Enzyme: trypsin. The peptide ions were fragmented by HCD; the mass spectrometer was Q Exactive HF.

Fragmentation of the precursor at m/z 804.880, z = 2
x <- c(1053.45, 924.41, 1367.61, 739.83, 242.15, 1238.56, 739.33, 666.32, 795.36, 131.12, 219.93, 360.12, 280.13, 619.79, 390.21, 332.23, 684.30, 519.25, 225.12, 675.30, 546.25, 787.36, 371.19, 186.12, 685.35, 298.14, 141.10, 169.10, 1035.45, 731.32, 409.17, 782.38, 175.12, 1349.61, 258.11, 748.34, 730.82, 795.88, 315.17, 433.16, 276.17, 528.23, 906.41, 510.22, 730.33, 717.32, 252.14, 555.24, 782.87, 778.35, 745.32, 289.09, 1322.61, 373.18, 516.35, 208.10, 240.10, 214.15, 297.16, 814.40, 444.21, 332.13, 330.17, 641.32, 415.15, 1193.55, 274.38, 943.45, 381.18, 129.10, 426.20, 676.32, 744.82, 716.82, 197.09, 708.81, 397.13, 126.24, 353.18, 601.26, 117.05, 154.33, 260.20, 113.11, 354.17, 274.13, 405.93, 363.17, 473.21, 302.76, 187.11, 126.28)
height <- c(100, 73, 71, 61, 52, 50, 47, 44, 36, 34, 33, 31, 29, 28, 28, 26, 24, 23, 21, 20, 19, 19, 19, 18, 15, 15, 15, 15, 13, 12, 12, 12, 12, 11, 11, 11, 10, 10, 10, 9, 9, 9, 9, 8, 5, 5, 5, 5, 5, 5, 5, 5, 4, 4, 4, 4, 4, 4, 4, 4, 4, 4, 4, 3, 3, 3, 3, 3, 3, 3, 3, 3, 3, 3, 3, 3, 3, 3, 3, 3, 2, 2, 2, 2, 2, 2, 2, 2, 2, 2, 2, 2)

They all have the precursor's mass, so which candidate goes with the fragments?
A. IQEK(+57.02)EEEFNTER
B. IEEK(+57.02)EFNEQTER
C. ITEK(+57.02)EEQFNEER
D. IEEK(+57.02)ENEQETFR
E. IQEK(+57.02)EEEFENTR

Option E. For the b and y ions, the match counts are 16 for A, 2 for B, 2 for C, 2 for D and 18 for E.

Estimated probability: 0.90
Assignments:
| m/z | ion |
|---|---|
| 175.12 | y1 |
| 276.17 | y2 |
| 390.21 | y3 |
| 519.25 | y4 |
| 666.32 | y5 |
| 795.36 | y6 |
| 924.41 | y7 |
| 1053.45 | y8 |
| 1238.56 | y9 |
| 619.79 | y9 2+ |
| 1367.61 | y10 |
| 684.30 | y10 2+ |
| 748.34 | y11 2+ |
| 242.15 | b2 |
| 371.19 | b3 |
| 685.35 | b5 |
| 814.40 | b6 |
| 943.45 | b7 |
| 373.18 | y3-NH3 |
| 906.41 | y7-H2O |
| 1035.45 | y8-H2O |
| 1349.61 | y10-H2O |
| 675.30 | y10-H2O 2+ |
| 739.33 | y11-H2O 2+ |
| 739.83 | y11-NH3 2+ |
| 225.12 | b2-NH3 |
| 353.18 | b3-H2O |
| 354.17 | b3-NH3 |
| 708.81 | b11-H2O 2+ |
| 214.15 | a2 |
| 795.88 | precursor-H2O 2+ |
| 240.10 | int(QE-H2O) |
| 258.11 | int(QE) |
| 297.16 | int(EK(+57.02)-H2O) |
| 315.17 | int(EK(+57.02)) |
| 444.21 | int(EK(+57.02)E) |